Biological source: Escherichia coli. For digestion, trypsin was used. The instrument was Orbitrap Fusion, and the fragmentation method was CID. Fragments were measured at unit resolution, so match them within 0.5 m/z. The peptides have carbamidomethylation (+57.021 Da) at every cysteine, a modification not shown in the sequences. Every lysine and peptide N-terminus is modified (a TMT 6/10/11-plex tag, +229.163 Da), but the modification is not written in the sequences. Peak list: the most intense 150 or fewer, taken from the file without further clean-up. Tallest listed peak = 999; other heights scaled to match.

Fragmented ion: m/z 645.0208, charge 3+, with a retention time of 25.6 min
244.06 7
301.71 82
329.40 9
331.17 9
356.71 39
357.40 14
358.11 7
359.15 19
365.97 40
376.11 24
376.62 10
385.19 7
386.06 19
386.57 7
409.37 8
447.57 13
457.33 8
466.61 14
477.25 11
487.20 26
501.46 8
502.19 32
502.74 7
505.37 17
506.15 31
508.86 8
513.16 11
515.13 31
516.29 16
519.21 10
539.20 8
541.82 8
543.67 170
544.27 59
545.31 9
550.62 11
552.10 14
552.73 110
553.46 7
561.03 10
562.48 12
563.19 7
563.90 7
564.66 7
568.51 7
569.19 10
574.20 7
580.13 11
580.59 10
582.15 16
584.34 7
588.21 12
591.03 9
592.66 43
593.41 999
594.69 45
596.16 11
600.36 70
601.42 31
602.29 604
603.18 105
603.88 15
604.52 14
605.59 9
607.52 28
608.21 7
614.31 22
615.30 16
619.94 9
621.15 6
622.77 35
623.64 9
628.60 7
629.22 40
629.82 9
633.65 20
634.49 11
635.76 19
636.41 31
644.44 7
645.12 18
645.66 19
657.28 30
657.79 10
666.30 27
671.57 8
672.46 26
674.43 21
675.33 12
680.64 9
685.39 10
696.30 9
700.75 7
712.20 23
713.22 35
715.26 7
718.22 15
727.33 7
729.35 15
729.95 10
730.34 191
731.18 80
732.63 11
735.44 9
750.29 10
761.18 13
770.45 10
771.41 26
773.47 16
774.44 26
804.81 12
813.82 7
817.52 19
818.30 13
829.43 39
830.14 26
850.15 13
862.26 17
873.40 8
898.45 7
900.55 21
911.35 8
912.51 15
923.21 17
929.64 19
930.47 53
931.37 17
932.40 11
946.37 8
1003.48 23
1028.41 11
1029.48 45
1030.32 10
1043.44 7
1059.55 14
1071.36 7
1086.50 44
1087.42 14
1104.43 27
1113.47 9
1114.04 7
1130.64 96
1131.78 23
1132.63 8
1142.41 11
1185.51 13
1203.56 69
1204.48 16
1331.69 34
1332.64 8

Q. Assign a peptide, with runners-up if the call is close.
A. EMEVVDATVQPEK
How sure: 0.99

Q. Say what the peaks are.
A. 593.41 b9-H2O 2+, 602.29 y3, 730.34 y4, 543.67 b8-H2O 2+, 552.73 b8 2+, 603.18 y3 iso1, 301.71 y3 2+, 731.18 y4 iso1, 1203.56 b9, 930.47 y6, 1086.50 b8-H2O, 829.43 y5, 1331.69 b10, 502.19 b7 2+, 1104.43 b8, 666.30 b10 2+, 487.20 y2-H2O, 376.11 y1, 1003.48 b7, 931.37 y6 iso1, 1204.48 b9 iso1, 1087.42 b8-H2O iso1, 1332.64 b10 iso1

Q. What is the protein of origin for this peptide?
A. Uncharacterized lipoprotein YceB (yceB, P0AB26), residues 115 to 127.